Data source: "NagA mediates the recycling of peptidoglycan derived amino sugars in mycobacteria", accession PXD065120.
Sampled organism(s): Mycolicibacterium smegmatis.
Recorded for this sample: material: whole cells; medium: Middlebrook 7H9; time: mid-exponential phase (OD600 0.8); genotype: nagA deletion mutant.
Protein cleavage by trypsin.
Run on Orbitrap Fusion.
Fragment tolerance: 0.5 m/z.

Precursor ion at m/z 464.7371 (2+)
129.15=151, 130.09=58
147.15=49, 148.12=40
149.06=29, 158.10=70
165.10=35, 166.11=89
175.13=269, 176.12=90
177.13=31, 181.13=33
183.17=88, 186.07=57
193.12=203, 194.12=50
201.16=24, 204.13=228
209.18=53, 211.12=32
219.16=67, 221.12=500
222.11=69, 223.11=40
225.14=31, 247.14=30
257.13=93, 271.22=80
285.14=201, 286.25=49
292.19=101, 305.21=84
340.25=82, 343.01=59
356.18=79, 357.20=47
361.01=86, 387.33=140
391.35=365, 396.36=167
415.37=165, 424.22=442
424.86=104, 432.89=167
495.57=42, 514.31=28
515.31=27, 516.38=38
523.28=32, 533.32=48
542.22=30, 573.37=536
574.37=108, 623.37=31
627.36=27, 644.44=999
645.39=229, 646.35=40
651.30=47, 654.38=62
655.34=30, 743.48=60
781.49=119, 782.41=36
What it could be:
#1 M[+15.9949]HAGEVLR | 0.99
Elemental formula: C38H65N13O12S | Precursor error: +0.0 ppm | Matched intensity: 46% | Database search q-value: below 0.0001 | Stretches of unproven order: V6-L7
Ion assignments:
* 644.44 = y(6)
* 573.37 = y(5)
* 391.35 = y(7) 2+
* 175.13 = y(1)
* 645.39 = y(6) isotope
* 285.14 = b(2)
* 387.33 = y(3)
* 781.49 = y(7)
* 574.37 = y(5) isotope
* 257.13 = a(2)
* 271.22 = y(2)-NH3
* 356.18 = b(3)
* 158.10 = y(1)-NH3
* 516.38 = y(4)
* 782.41 = y(7) isotope
* 623.37 = b(6)-H2O
* 542.22 = b(5)
* 627.36 = y(6)-NH3